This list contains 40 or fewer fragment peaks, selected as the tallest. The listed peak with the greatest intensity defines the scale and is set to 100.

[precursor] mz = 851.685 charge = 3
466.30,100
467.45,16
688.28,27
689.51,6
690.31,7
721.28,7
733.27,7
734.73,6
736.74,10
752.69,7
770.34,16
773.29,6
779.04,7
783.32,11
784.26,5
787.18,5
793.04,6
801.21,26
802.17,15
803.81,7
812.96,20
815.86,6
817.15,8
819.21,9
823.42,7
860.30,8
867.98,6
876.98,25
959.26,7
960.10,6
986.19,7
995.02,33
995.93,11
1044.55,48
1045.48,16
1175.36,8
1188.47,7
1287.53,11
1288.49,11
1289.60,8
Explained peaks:
y4+	466.30
y15++	876.98
b5+	688.28
b6+	801.21
b9+	1175.36
b15++	959.26
b16++	995.02
b17++	1044.55
y15-H2O++	867.98
b6-H2O+	783.32
a6+	773.29
y4+ iso1	467.45
b6-H2O+ iso1	784.26
b6+ iso1	802.17
Top candidate: EEGY[Phospho]ELPYNPATDDY[Phospho]AVPPPR (tentative)

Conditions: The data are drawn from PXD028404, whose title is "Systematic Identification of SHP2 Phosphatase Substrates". Organism: Homo sapiens. Experimental condition: strain: HEK293 SHP2 knockout; material: cells; genotype: SHP2 C459S/D425A substrate-trapping mutant; treatment: EGF; extract: SHP2 substrate-trap immunoprecipitation, PolyMAC phosphopeptide enrichment. Enzyme used for proteolysis: trypsin. Run on LTQ Orbitrap Velos, fragmented with CID. Expect fragment mass errors of up to 0.5 m/z.